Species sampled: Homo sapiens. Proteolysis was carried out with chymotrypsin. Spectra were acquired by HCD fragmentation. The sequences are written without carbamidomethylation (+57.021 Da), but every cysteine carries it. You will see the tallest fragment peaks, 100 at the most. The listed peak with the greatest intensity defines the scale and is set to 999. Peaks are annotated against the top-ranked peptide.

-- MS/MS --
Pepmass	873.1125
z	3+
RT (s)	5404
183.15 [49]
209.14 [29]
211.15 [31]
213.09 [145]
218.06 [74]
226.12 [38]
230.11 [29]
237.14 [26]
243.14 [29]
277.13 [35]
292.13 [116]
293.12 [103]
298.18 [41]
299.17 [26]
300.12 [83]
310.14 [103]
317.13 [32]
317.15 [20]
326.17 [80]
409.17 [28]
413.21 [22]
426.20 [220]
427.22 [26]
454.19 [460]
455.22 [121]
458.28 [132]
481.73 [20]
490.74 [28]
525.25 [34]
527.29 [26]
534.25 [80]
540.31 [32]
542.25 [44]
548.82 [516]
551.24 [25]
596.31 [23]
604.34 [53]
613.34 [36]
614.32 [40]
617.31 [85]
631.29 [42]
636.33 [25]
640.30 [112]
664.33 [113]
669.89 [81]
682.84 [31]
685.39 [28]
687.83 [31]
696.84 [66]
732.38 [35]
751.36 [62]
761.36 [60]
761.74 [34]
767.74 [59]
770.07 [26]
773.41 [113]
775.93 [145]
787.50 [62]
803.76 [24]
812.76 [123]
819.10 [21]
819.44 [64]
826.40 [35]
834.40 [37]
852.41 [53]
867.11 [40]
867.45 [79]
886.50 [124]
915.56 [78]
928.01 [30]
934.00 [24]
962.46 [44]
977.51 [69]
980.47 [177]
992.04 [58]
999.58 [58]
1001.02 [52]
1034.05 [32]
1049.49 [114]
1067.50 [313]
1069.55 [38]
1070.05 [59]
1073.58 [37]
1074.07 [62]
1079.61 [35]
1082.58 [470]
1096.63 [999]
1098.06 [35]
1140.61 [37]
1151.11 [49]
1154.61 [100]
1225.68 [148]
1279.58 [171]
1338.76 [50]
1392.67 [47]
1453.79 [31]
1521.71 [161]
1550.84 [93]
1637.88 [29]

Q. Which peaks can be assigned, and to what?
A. 310.14 y2 +QY | 617.31 y5 +HGI | 773.41 y6 +R | 886.50 y7 +L | 999.58 y8 +I | 1096.63 y9 +P | 548.82 y9++ | 1225.68 y10 +E | 613.34 y10++ | 1338.76 y11 +L | 669.89 y11++ | 1453.79 y12 +D | 1550.84 y13 +P | 775.93 y13++ | 1637.88 y14 +S | 819.44 y14++ | 934.00 y16++ +TQ | 977.51 y17++ +S | 1034.05 y18++ +I | 1082.58 y19++ +P | 1151.11 y20++ +H | 767.74 y20+++ | 218.06 b2 +GC | 317.13 b3 +V | 454.19 b4 +H | 551.24 b5 +P | 664.33 b6 +I | 751.36 b7 +S | 852.41 b8 +T | 980.47 b9 +Q | 490.74 b9++ | 1067.50 b10 +S | 534.25 b10++ | 1279.58 b12 +PD | 640.30 b12++ | 1392.67 b13 +L | 696.84 b13++ | 1521.71 b14 +E | 761.36 b14++ | 1001.02 b18++ | 1069.55 b19++ +H | 1098.06 b20++ +G | 1154.61 b21++ +I | 292.13 y2-H2O | 293.12 y2-NH3 | 1079.61 y9-NH3 | 540.31 y9-NH3++ | 604.34 y10-H2O++ | 1073.58 y19-H2O++ | 1074.07 y19-NH3++ | 834.40 b8-H2O | 962.46 b9-H2O | 481.73 b9-H2O++ | 1049.49 b10-H2O | 525.25 b10-H2O++ | 631.29 b12-H2O++ | 687.83 b13-H2O++ | 426.20 a4 | 636.33 a6 | 867.11 prec-H2O+++ | 867.45 prec-NH3+++ | 183.15 internal PI-CO | 209.14 internal VH-CO | 211.15 internal PI | 213.09 internal PD | 230.11 internal TQ | 237.14 internal VH | 243.14 internal LE | 298.18 internal PIS | 299.17 internal GIQ | 300.12 internal SPD | 317.15 internal STQ | 326.17 internal PDL | 413.21 internal SPDL | 455.22 internal PDLE | 527.29 internal PISTQ | 614.32 internal PISTQS | 1070.05 b19++ 13C

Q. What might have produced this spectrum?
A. GCVHPISTQSPDLEPILRHGIQY
Confidence in the match: secure, 99%